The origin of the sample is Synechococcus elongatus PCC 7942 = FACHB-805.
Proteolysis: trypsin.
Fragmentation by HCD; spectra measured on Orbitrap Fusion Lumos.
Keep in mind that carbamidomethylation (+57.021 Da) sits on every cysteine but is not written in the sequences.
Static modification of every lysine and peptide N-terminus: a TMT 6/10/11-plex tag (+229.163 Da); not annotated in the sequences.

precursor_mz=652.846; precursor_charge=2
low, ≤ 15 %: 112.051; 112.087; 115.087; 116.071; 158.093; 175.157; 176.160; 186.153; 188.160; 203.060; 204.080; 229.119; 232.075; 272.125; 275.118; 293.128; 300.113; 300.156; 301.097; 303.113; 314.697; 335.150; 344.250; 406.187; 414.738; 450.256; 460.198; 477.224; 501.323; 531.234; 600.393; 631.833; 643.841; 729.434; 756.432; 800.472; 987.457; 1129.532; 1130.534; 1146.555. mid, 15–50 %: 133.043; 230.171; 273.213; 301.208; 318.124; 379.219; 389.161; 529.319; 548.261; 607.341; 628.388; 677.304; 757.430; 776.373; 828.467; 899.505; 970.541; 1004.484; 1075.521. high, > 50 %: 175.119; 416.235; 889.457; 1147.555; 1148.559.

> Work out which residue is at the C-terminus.
That is arginine (R).

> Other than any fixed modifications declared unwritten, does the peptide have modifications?
Nope.

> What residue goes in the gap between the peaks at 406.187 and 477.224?
Between the peaks lies a gap of 71.037, matching alanine (A), for which the residue mass is 71.037.

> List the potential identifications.
ADLVEAAACR 99%

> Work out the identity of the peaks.
mz,ion
112.09,imm. R-NH3
133.04,imm. C(cam)
158.09,y1-NH3
175.12,y1
204.08,internal AC-CO
229.12,internal DL
230.17,whole tag
232.08,internal AC
272.13,internal EAA
273.21,a1
300.16,internal VEA
301.21,b1
303.11,internal AAC
318.12,y2-NH3
335.15,y2
389.16,y3-NH3
406.19,y3
416.24,b2
460.20,y4-NH3
477.22,y4
501.32,a3
529.32,b3
531.23,y5-NH3
548.26,y5
600.39,a4
628.39,b4
643.84,prec-H2O 2+
677.30,y6
729.43,a5
757.43,b5
776.37,y7
800.47,a6
828.47,b6
889.46,y8
899.51,b7
970.54,b8
987.46,y9-NH3
1004.48,y9